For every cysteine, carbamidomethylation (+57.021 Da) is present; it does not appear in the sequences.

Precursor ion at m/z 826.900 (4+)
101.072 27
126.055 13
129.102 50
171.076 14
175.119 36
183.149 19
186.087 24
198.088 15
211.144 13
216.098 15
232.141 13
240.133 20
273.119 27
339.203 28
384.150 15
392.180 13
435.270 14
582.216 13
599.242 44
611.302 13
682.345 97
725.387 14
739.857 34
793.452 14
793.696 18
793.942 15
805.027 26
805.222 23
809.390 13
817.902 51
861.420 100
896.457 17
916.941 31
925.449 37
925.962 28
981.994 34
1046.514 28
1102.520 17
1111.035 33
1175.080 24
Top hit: QSGQTDPLQ(deam)KEELQSGVDAANSAAQQYQRR
Estimated confidence: tentative, 60%
Lower-ranked matches: QSGQTDPLQKEELQSGVDAANSAAQQYQRR isolated at M+1 (doubtful, 20%); QSGQ(deam)TDPLQKEELQSGVDAANSAAQQYQRR (doubtful, 5%)
From protein: Ras GTPase-activating-like protein IQGAP1 (IQGAP1, P46940) | Location: 359-388 | Neutral mass: 3303.571 Da
Peak identities under the best match:
101.072 27 a1+
126.055 13 ?
129.102 50 ?
171.076 14 ?
175.119 36 y1+
183.149 19 int PL-CO
186.087 24 int GQ
198.088 15 b2-H2O+
211.144 13 int PL
216.098 15 b2+
232.141 13 ?
240.133 20 ?
273.119 27 b3+
339.203 28 ?
384.150 15 b4-NH3+
392.180 13 ?
435.270 14 ?
582.216 13 ?
599.242 44 b6-H2O+
611.302 13 y10++
682.345 97 y12++
725.387 14 ?
739.857 34 y13++
793.452 14 ?
793.696 18 ?
793.942 15 ?
805.027 26 ?
805.222 23 ?
809.390 13 ?
817.902 51 y15++
861.420 100 y16++
896.457 17 ?
916.941 31 y17-NH3++
925.449 37 y17++
925.962 28 ?
981.994 34 y18++
1046.514 28 y19++
1102.520 17 y20-NH3++
1111.035 33 y20++
1175.080 24 y21++

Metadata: Sample from Homo sapiens. The sample: material: peripheral blood mononuclear cells; treatment: untreated control; extract: cytoplasmic proteins; method: LC-MS/MS, Q Exactive. Protease for the digest: trypsin. Precursor fragmentation: HCD.